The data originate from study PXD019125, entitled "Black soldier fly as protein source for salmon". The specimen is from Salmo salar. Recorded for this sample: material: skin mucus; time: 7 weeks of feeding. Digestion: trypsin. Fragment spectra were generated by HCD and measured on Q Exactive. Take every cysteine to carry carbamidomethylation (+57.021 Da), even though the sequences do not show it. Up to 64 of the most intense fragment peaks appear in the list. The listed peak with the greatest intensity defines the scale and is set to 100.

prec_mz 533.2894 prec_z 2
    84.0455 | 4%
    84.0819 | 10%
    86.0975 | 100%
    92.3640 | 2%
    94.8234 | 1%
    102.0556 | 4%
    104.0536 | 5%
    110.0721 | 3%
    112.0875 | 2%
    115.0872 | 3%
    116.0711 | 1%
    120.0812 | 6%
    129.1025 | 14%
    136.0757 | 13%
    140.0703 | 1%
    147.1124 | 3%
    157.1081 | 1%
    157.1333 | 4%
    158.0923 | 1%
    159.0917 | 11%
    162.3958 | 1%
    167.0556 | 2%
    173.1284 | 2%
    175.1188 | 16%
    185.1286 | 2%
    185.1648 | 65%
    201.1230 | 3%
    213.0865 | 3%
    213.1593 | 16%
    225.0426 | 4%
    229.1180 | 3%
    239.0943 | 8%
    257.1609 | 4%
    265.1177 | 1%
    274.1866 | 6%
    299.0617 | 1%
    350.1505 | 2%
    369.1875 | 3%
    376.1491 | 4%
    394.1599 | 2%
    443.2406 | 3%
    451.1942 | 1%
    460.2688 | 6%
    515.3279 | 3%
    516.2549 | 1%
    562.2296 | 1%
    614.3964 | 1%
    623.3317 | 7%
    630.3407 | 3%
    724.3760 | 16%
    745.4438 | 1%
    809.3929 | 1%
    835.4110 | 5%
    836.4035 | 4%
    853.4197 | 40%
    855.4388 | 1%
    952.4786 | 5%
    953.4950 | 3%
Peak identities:
| m/z | ion |
|---|---|
| 175.12 | y1+ |
| 274.19 | y2+ |
| 460.27 | y3+ |
| 623.33 | y4+ |
| 724.38 | y5+ |
| 853.42 | y6+ |
| 952.48 | y7+ |
| 213.16 | b2+ |
| 157.11 | y1-H2O+ |
| 158.09 | y1-NH3+ |
| 257.16 | y2-NH3+ |
| 443.24 | y3-NH3+ |
| 835.41 | y6-H2O+ |
| 185.16 | a2+ |
| 201.12 | internal-VE-CO |
| 229.12 | internal-VE |
| 265.12 | internal-TY |
| 350.15 | internal-YW |
| 376.15 | internal-ETY-H2O |
| 394.16 | internal-ETY |
| 451.19 | internal-TYW |
| 84.05 | E-H2O immonium |
| 86.10 | L/I immonium |
| 102.06 | E immonium |
| 112.09 | R-NH3 immonium |
| 136.08 | Y immonium |
| 159.09 | W immonium |
ID: LVETYWVR
Probability: 99%
Mods: none | Monoisotopic mass: 1064.5655 Da | Mass error: -1.2 ppm | Matched intensity: 77% | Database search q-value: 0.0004